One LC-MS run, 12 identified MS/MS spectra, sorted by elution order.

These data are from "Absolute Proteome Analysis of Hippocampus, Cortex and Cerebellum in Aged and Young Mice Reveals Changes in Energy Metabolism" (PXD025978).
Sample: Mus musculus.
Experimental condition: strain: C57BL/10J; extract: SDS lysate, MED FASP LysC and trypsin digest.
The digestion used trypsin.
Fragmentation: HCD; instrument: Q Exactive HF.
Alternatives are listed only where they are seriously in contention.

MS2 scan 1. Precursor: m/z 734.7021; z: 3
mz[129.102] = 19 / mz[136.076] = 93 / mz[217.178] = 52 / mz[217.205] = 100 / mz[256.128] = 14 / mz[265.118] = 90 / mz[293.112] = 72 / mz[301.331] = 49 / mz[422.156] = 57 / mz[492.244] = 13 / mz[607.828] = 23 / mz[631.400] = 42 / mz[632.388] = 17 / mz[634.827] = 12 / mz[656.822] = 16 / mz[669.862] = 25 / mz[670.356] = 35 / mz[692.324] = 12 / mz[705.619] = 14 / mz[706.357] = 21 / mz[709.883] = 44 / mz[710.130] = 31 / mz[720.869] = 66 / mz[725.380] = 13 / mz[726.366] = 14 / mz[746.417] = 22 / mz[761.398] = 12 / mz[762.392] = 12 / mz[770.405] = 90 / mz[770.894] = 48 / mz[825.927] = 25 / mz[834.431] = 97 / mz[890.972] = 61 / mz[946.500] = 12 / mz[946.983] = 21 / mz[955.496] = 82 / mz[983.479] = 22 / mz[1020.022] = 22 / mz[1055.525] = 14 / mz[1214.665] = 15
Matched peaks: y_6 = 746.417 | y_9 = 1055.525 | y_11^2+ = 634.827 | y_13^2+ = 720.869 | y_14^2+ = 770.405 | y_15^2+ = 834.431 | y_16^2+ = 890.972 | y_17^2+ = 955.496 | y_18^2+ = 1020.022 | b_2 = 293.112 | b_3 = 422.156 | y_1-H2O = 129.102 | y_14-H2O^2+ = 761.398 | y_15-NH3^2+ = 825.927 | y_17-NH3^2+ = 946.983 | a_2 = 265.118 | immonium Y = 136.076
Likeliest peptide: YEELQVTAGRHGDDLRNTK (99%)
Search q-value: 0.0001

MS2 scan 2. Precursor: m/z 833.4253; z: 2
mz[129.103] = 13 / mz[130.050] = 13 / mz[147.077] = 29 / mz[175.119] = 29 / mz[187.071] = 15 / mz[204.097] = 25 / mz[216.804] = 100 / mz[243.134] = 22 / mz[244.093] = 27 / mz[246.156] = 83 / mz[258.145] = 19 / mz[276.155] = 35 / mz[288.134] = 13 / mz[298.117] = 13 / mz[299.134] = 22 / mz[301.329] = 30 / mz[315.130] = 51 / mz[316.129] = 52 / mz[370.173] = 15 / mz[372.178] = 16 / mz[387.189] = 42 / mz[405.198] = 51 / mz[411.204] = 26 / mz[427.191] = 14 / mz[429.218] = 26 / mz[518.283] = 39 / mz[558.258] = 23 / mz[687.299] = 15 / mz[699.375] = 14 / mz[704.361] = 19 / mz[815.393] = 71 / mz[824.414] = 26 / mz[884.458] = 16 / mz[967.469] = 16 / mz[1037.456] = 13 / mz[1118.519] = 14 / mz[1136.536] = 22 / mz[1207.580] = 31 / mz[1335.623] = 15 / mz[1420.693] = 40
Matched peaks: y_1 = 175.119 | y_2 = 246.156 | y_7 = 699.375 | y_10 = 884.458 | b_4 = 299.134 | b_5 = 370.173 | b_6 = 427.191 | b_13 = 967.469 | b_18 = 1420.693 | y_17-NH3^2+ = 704.361 | b_11-H2O^2+ = 411.204 | precursor-H2O^2+ = 824.414
Likeliest peptide: (+42.01)-AGAGAGAGARGGAPAGVEAR (90%)
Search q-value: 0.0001 | From protein: Mitochondrial carrier homolog 1 (Mtch1, Q791T5)

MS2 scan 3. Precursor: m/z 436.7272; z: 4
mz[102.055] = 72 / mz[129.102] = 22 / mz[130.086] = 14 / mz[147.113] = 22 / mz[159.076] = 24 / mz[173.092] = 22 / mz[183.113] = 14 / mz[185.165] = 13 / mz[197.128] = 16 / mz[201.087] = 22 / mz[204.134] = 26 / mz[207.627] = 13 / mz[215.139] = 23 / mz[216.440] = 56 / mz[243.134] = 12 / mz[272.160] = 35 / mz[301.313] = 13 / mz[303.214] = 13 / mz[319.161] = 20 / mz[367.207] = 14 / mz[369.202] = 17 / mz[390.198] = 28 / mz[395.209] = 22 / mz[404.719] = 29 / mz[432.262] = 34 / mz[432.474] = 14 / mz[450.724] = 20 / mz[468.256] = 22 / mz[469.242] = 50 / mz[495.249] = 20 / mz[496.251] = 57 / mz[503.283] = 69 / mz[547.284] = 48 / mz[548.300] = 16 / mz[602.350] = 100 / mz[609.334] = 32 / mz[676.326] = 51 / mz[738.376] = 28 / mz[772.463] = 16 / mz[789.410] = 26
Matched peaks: y_1 = 147.113 | y_2 = 303.214 | y_4 = 547.284 | y_5 = 676.326 | y_6 = 789.410 | y_6^2+ = 395.209 | y_8^2+ = 495.249 | y_1-H2O = 129.102 | y_1-NH3 = 130.086 | y_3-H2O^2+ = 207.627 | y_7-H2O^2+ = 450.724 | b_3-NH3 = 367.207 | b_4-NH3 = 496.251 | b_5-NH3 = 609.334 | b_6-NH3 = 738.376 | b_6-H2O^2+ = 369.202 | b_7-H2O^2+ = 404.719 | b_8-H2O^2+ = 469.242 | precursor-NH3^4+ = 432.474 | internal-EA-CO = 173.092 | internal-EA = 201.087 | internal-EL-CO = 215.139 | internal-EL = 243.134 | immonium E = 102.055
Likeliest peptide: QVRELEAELEDERK (99%)
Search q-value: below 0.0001 | From protein: Myosin-10 (Myh10, Q61879)

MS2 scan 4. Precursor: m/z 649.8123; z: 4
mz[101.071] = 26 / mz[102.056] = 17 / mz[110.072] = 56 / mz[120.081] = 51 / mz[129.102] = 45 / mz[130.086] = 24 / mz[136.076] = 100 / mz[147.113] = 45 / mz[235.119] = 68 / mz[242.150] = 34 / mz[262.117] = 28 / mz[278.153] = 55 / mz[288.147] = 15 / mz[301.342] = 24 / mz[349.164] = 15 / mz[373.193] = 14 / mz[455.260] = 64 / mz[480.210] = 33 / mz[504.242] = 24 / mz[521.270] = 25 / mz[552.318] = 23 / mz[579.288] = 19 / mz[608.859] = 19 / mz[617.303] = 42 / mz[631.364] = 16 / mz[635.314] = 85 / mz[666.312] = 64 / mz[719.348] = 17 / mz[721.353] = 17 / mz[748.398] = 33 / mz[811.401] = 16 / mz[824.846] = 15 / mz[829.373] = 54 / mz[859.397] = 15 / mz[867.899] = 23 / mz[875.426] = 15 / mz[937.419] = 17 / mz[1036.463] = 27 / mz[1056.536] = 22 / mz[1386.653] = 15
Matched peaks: y_1 = 147.113 | y_2 = 278.153 | y_4 = 480.210 | y_6 = 666.312 | y_7 = 829.373 | y_15^2+ = 867.899 | b_2 = 235.119 | b_6 = 635.314 | b_7 = 748.398 | y_1-H2O = 129.102 | y_1-NH3 = 130.086 | b_3-H2O = 288.147 | b_6-H2O = 617.303 | b_13-NH3^2+ = 719.348 | b_15-H2O^2+ = 811.401 | b_16-H2O^2+ = 875.426 | internal-PNH = 349.164 | immonium Q = 101.071 | immonium E = 102.056 | immonium H = 110.072 | immonium F = 120.081 | immonium Y = 136.076
Likeliest peptide: HPALSEINPNHPFQGQYSVSDMK (99%)
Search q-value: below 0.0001 | From protein: Late secretory pathway protein AVL9 homolog (Avl9, Q80U56)

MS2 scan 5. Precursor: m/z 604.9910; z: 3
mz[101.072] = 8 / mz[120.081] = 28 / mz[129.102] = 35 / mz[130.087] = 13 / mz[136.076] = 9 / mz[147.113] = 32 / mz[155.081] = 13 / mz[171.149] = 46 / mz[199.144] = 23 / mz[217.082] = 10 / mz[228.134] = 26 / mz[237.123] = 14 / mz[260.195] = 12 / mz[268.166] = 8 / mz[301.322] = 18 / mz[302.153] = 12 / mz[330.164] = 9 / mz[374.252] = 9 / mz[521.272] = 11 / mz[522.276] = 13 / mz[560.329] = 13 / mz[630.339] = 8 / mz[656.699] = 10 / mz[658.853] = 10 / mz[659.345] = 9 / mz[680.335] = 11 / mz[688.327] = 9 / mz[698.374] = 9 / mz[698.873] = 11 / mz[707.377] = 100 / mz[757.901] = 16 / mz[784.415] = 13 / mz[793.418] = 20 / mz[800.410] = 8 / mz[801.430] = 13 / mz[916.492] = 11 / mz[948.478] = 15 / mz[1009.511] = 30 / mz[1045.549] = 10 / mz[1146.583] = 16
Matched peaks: y_1 = 147.113 | y_3 = 374.252 | y_4 = 560.329 | y_7 = 916.492 | y_8 = 1045.549 | y_9 = 1146.583 | y_10^2+ = 630.339 | y_11^2+ = 658.853 | y_12^2+ = 707.377 | y_13^2+ = 757.901 | y_14^2+ = 793.418 | b_3 = 228.134 | y_1-H2O = 129.102 | y_1-NH3 = 130.087 | y_12-H2O^2+ = 698.374 | y_14-H2O^2+ = 784.415 | a_2 = 101.072 | internal-PG = 155.081 | internal-PGL = 268.166 | y_12-H2O^2+ M+1 = 698.873
Likeliest peptide: AGVATPGLTEDQLWRAK (99%)
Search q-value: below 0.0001 | From protein: Sideroflexin-3 (Sfxn3, Q91V61)

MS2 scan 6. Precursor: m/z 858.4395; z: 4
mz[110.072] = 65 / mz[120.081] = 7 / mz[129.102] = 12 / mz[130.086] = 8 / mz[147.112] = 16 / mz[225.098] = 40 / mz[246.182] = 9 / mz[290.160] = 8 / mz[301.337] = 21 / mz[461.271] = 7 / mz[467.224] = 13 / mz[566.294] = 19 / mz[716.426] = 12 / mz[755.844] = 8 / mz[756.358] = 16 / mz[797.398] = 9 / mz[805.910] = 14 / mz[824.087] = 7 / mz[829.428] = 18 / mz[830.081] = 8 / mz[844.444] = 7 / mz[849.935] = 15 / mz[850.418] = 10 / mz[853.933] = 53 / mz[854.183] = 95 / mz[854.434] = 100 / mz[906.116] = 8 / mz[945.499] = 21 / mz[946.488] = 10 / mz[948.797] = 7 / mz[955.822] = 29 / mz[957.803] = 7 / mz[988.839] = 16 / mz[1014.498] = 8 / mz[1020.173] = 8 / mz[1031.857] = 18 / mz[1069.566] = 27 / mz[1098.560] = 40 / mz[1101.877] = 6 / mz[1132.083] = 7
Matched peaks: y_1 = 147.112 | y_2 = 246.182 | y_4 = 461.271 | y_7 = 716.426 | y_10 = 945.499 | y_16^2+ = 805.910 | y_27^3+ = 955.822 | y_28^3+ = 988.839 | y_29^3+ = 1031.857 | y_30^3+ = 1069.566 | y_31^3+ = 1098.560 | b_2 = 225.098 | b_4 = 467.224 | b_5 = 566.294 | b_22^3+ = 829.428 | b_27^3+ = 957.803 | y_1-H2O = 129.102 | y_1-NH3 = 130.086 | y_16-NH3^2+ = 797.398 | precursor-H2O^4+ = 853.933 | precursor-NH3^4+ = 854.183 | immonium H = 110.072 | precursor-NH3^4+ M+1 = 854.434
Likeliest peptide: HSIEVPIPRDGEYVVEVRAHSDGGDGVVSQVK (90%)
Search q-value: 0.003 | From protein: Contactin-1 (Cntn1, P12960)

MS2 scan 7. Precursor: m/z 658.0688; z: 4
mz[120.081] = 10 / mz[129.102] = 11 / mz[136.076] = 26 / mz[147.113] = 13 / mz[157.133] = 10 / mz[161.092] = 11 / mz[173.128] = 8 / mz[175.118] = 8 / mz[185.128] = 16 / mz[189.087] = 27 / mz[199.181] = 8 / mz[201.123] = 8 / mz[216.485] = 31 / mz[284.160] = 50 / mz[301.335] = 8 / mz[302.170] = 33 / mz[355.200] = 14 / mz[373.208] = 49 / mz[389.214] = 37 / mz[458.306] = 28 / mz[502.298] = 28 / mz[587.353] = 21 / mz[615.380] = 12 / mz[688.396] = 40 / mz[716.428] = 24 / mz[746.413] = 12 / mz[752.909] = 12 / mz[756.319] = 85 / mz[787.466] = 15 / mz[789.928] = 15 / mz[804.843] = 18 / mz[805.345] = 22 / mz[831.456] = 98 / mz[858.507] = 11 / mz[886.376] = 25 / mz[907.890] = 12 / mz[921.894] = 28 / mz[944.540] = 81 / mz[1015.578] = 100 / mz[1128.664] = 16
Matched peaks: y_1 = 175.118 | y_4 = 458.306 | y_5 = 587.353 | y_6 = 688.396 | y_7 = 787.466 | y_8 = 858.507 | b_13^2+ = 756.319 | b_14^2+ = 804.843 | b_15^2+ = 886.376 | b_16^2+ = 921.894 | immonium F = 120.081 | immonium Y = 136.076 | b_14^2+ M+1 = 805.345
Likeliest peptide: GYFEDRRPSANCDPYAVTEAIVR (90%)
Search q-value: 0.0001
Apparently also in the isolation window: TSIAIDTIINQK [z=2] - y_1 = 147.113 | b_2 = 189.087 | b_3 = 302.170 | b_4 = 373.208 | y_3 = 389.214 | y_4 = 502.298 | y_5 = 615.380 | y_6 = 716.428 | y_7 = 831.456 | y_8 = 944.540 | y_9 = 1015.578 | y_10 = 1128.664

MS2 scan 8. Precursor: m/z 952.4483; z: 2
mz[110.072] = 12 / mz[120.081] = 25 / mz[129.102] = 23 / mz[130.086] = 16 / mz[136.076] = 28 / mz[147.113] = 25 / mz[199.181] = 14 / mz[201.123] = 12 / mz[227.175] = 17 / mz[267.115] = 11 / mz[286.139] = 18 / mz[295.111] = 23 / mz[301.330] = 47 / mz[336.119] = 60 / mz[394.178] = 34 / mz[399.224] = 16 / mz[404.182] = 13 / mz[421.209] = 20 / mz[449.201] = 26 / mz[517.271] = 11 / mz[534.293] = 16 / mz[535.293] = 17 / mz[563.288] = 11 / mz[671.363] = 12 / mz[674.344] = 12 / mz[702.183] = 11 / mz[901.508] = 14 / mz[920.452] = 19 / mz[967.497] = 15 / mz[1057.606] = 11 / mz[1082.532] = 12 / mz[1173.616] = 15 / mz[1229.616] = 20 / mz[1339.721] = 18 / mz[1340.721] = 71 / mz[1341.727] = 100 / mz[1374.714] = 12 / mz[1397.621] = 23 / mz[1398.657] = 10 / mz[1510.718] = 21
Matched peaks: y_1 = 147.113 | y_8 = 967.497 | y_9 = 1082.532 | y_13 = 1510.718 | b_2 = 295.111 | b_3 = 394.178 | y_1-H2O = 129.102 | y_1-NH3 = 130.086 | a_2 = 267.115 | precursor-CH4SO^2+ = 920.452 | immonium F = 120.081
Likeliest peptide: M(+15.99)FVLDEADEMLSRGFK (90%)
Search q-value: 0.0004

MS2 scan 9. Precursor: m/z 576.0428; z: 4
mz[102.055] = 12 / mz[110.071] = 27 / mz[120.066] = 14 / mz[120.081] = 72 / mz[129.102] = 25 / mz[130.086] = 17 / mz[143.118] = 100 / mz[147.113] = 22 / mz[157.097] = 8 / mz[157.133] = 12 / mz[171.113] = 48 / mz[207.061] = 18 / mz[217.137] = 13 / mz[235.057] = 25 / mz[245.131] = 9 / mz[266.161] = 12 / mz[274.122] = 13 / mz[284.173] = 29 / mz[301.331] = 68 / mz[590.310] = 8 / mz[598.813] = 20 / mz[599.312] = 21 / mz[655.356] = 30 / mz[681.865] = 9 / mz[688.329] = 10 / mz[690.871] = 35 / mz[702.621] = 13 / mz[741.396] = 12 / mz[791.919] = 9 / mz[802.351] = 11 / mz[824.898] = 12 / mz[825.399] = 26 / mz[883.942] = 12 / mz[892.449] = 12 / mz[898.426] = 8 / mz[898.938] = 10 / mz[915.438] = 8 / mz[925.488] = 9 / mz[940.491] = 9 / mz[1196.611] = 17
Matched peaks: y_1 = 147.113 | y_2 = 284.173 | y_7 = 925.488 | y_10 = 1196.611 | y_10^2+ = 598.813 | y_11^2+ = 655.356 | y_12^2+ = 690.871 | y_13^2+ = 741.396 | y_14^2+ = 791.919 | y_16^2+ = 892.449 | b_2 = 171.113 | b_3 = 274.122 | y_1-H2O = 129.102 | y_1-NH3 = 130.086 | y_2-H2O = 266.161 | y_12-H2O^2+ = 681.865 | y_16-NH3^2+ = 883.942 | y_17-NH3^2+ = 940.491 | b_8-H2O = 802.351 | a_2 = 143.118 | internal-CM-CO = 207.061 | internal-ML-CO = 217.137 | internal-CM = 235.057 | internal-ML = 245.131 | immonium E = 102.055 | immonium H = 110.071 | y_10^2+ M+1 = 599.312
Likeliest peptide: AVCMLSNTTAIAEAWARLDHK (99%)
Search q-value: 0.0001

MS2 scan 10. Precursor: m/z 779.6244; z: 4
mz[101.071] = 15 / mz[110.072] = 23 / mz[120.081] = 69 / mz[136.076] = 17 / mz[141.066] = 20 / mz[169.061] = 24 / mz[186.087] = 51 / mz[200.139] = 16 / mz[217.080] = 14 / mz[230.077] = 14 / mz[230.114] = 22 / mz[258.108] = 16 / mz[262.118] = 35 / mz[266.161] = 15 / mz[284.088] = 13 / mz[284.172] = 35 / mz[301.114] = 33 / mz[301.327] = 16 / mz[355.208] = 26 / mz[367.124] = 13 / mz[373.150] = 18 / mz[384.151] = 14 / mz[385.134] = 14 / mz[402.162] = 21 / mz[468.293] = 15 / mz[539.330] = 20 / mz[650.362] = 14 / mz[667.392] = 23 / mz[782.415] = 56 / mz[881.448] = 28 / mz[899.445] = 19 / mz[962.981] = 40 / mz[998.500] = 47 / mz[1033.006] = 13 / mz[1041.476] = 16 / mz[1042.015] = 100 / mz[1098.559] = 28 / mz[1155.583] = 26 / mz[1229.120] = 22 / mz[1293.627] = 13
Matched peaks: y_2 = 284.172 | y_3 = 355.208 | y_4 = 468.293 | y_5 = 539.330 | y_6 = 667.392 | y_7 = 782.415 | y_15^2+ = 881.448 | y_16^2+ = 962.981 | y_17^2+ = 998.500 | y_18^2+ = 1042.015 | y_19^2+ = 1098.559 | y_20^2+ = 1155.583 | y_21^2+ = 1229.120 | y_22^2+ = 1293.627 | b_2 = 186.087 | b_3 = 301.114 | b_4 = 402.162 | y_2-H2O = 266.161 | y_6-NH3 = 650.362 | y_18-H2O^2+ = 1033.006 | b_2-NH3 = 169.061 | b_3-NH3 = 284.088 | b_4-H2O = 384.151 | b_4-NH3 = 385.134 | internal-DT = 217.080 | internal-ND = 230.077 | internal-TQ = 230.114 | internal-QE = 258.108 | internal-FN = 262.118 | immonium Q = 101.071 | immonium H = 110.072 | immonium F = 120.081 | immonium Y = 136.076
Likeliest peptide: ANDTQEFNLSAYFERATDFIDQALAHK (99%)
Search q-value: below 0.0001 | From protein: Dual specificity protein phosphatase 3 (Dusp3, Q9D7X3)

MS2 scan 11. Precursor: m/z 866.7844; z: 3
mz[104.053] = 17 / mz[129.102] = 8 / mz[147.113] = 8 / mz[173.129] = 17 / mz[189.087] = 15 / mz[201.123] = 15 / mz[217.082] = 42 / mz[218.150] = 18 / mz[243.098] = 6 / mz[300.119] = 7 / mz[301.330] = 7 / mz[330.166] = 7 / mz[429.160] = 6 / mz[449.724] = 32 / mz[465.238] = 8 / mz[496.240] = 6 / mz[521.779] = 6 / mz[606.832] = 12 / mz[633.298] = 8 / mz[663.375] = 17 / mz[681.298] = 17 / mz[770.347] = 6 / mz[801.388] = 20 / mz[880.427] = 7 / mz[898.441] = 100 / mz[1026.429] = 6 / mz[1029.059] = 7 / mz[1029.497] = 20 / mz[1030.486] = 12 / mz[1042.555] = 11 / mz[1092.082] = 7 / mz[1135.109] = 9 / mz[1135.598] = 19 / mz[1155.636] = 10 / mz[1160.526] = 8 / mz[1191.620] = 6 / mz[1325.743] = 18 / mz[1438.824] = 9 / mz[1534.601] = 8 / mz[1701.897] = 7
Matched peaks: y_1 = 147.113 | y_2 = 218.150 | y_4 = 496.240 | y_5 = 633.298 | y_7 = 801.388 | y_8 = 898.441 | y_8^2+ = 449.724 | y_10 = 1160.526 | b_2 = 217.082 | b_3 = 330.166 | b_9^2+ = 465.238 | b_10 = 1042.555 | b_10^2+ = 521.779 | b_11 = 1155.636 | b_13 = 1325.743 | b_13^2+ = 663.375 | b_14 = 1438.824 | y_1-H2O = 129.102 | y_2-NH3 = 201.123 | y_8-H2O = 880.427 | a_2 = 189.087 | internal-PPAHYD = 681.298 | immonium M = 104.053
Likeliest peptide: SEISGDLARLILGLMMPPAHYDAK (98%)
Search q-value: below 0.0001

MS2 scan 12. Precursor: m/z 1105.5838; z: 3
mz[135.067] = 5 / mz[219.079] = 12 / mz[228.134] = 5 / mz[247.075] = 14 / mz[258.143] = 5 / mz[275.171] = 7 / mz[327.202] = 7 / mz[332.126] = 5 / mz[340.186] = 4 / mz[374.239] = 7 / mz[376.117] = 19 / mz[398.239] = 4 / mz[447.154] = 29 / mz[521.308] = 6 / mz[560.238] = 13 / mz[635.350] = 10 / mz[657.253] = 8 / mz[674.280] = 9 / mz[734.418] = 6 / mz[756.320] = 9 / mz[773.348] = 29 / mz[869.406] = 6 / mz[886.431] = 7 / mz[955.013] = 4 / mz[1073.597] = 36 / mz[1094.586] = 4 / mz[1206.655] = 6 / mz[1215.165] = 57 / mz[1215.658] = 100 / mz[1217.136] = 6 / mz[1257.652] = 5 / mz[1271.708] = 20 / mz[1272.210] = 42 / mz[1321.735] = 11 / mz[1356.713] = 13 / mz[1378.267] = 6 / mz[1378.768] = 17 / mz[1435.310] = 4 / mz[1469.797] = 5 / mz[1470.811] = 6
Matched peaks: y_2 = 275.171 | y_3 = 374.239 | y_4 = 521.308 | y_5 = 635.350 | y_6 = 734.418 | y_9 = 1073.597 | y_21^2+ = 1215.165 | y_22^2+ = 1271.708 | b_2 = 247.075 | b_3 = 376.117 | b_4 = 447.154 | b_5 = 560.238 | b_6 = 674.280 | b_7 = 773.348 | b_8 = 886.431 | y_2-NH3 = 258.143 | b_6-NH3 = 657.253 | b_7-NH3 = 756.320 | b_8-NH3 = 869.406 | a_2 = 219.079 | internal-LN = 228.134 | internal-LNV = 327.202 | internal-MEA = 332.126 | internal-PEI = 340.186 | internal-ALNV = 398.239 | y_21^2+ M+1 = 1215.658 | y_22^2+ M+1 = 1272.210
Likeliest peptide: DMEALNVLPPDVLTRVSEYVPEIVNFVQK (90%)
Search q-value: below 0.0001 | From protein: Cysteine--tRNA ligase, cytoplasmic (Cars1, Q9ER72)